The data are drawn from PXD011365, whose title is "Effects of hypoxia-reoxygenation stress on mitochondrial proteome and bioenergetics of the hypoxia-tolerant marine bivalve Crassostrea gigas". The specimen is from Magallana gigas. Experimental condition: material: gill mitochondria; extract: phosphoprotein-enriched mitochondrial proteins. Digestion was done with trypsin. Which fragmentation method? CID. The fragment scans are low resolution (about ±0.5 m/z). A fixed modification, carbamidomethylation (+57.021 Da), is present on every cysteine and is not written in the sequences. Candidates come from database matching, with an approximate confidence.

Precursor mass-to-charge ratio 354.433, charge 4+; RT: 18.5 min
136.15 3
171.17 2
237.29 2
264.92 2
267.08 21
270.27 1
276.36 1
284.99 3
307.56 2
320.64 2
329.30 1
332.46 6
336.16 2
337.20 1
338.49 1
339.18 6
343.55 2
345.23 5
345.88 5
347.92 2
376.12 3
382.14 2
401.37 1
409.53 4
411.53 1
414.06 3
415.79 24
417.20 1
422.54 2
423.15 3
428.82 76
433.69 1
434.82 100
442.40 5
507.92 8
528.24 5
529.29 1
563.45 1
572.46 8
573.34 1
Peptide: IGTEMGHSEAVKR
Match probability: 0.99
Close rivals: none
Mods: none | Elemental formula: C58H99N19O20S | Calculated monoisotopic mass: 1413.7034 Da | Bond coverage: 6 of 12 | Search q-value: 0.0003 | Precursor neutral mass: 1413.703 Da | Order taken from the database: G6-H7, S8-R13
Interpreted peaks:
267.08	b5++
345.23	y6++
415.79	y11+++
428.82	y12-H2O+++
434.82	y12+++
442.40	y8++
507.92	y9++
572.46	y10++